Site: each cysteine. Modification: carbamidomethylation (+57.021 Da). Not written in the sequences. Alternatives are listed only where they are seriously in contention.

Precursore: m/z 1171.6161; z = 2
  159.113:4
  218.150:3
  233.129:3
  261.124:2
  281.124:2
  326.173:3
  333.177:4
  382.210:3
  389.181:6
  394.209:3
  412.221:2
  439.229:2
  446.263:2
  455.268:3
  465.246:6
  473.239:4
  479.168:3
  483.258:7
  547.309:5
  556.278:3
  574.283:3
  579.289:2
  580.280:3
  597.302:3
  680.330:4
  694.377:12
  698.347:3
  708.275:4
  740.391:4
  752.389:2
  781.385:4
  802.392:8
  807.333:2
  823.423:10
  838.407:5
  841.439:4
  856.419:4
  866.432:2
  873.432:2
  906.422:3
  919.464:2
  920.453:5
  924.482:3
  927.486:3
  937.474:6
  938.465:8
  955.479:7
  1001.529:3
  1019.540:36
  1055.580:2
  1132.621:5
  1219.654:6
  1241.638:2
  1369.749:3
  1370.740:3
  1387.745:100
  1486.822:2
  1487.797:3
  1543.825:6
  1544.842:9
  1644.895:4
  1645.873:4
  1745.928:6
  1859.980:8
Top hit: ASGPGLNTTGVPASLPVEFTIDAK
Confidence in the match: very strong
Elemental formula: C104H168N26O35; Bonds covered: 15 of 23; Protein match: Filamin-A (FLNA, P21333); Position in protein: 1550-1573
Peak assignments:
* 218.150 = y2
* 326.173 = PVE internal
* 333.177 = y3
* 382.210 = PGLN internal
* 446.263 = y4
* 465.246 = b6-H2O
* 473.239 = PVEF internal
* 483.258 = b6
* 547.309 = y5
* 574.283 = PVEFT internal
* 579.289 = b7-H2O
* 580.280 = b7-NH3
* 597.302 = b7
* 680.330 = b8-H2O
* 694.377 = y6
* 698.347 = b8
* 781.385 = b9-H2O
* 823.423 = y7
* 838.407 = b10-H2O
* 856.419 = b10
* 927.486 = a11
* 937.474 = b11-H2O
* 938.465 = b11-NH3
* 955.479 = b11
* 1001.529 = y9-H2O
* 1019.540 = y9
* 1132.621 = y10
* 1219.654 = y11
* 1369.749 = y13-H2O
* 1370.740 = y13-NH3
* 1387.745 = y13
* 1486.822 = y14
* 1543.825 = y15
* 1644.895 = y16
* 1745.928 = y17
* 1859.980 = y18

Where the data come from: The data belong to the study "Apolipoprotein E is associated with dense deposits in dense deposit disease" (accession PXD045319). In terms of species, the sample is from Homo sapiens. The sample: material: laser-microdissected glomeruli (FFPE kidney biopsy). The peptides result from digestion with trypsin.